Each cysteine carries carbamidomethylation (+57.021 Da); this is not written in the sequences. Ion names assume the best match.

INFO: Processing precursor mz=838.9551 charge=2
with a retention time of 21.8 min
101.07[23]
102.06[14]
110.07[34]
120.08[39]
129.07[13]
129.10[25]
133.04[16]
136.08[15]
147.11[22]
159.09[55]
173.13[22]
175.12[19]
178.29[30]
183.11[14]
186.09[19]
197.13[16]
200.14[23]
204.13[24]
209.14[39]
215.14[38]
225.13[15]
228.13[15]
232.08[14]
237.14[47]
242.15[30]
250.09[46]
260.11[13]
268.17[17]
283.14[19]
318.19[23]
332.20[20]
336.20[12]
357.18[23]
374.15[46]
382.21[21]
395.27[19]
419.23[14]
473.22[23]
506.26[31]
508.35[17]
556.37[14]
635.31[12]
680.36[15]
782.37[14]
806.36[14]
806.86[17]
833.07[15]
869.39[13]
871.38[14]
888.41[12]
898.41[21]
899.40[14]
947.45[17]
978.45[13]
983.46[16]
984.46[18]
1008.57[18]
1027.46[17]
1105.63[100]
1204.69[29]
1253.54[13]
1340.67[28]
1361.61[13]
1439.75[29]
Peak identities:
- 147.11: y1 +K
- 1008.57: y9
- 1105.63: y10 +P
- 1204.69: y11 +V
- 374.15: b3 +VNC
- 473.22: b4 +V
- 129.10: y1-18
- 120.08: F immonium
- 133.04: C(cam) immonium
Best match: VNCVVPGIIKTDFSK
Conf.: very likely
Elemental formula: C75H125N19O22S
Precursor error: -0.6 ppm
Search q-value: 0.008
Protein match: Dehydrogenase/reductase SDR family member 2, mitochondrial (DHRS2, Q13268)
Protein positions: 210-224
Species: Homo sapiens
Precursor neutral mass: 1675.896 Da

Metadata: The biological material was derived from Homo sapiens. Sample details: strain: HepG2; material: cell lysate; extract: biotinylated RNA probe streptavidin pull-down; fraction: gel band 08. Proteolytic enzyme: trypsin. The instrument used was Orbitrap Fusion Lumos.